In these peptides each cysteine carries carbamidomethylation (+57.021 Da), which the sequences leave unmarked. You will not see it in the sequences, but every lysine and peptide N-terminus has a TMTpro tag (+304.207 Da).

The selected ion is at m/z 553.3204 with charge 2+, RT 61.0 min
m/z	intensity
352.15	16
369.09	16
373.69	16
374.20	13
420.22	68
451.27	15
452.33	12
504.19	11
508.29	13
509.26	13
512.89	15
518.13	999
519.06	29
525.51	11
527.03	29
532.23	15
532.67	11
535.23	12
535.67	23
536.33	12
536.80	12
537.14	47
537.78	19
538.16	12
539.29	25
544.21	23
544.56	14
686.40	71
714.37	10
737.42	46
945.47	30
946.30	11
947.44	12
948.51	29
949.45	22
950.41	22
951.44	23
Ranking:
  DFGIPPR - 0.90
Calculated monoisotopic mass: 1104.6252 Da | Explained intensity: 12% | Bond coverage: 2 of 6 | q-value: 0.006 | Protein: 1-deoxy-D-xylulose-5-phosphate synthase (dxs, A0A291QIA1) | Location: 585-591 | Precursor neutral mass: 1104.626 Da | Order not shown by the fragments: F2-I4, P5-R7
Ion assignments:
mz,ion
420.22,b1
544.21,prec-H2O(2+)
686.40,y6
737.42,b4

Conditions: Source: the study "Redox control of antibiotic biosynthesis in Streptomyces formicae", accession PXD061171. Sample species: Streptomyces formicae. The sample: material: whole-cell biomass; medium: SFM agar; time: 5 days growth. Digestion enzyme: trypsin. Which instrument and fragmentation? Orbitrap Eclipse and CID. Low-resolution MS/MS; allow 0.5 m/z on fragment masses.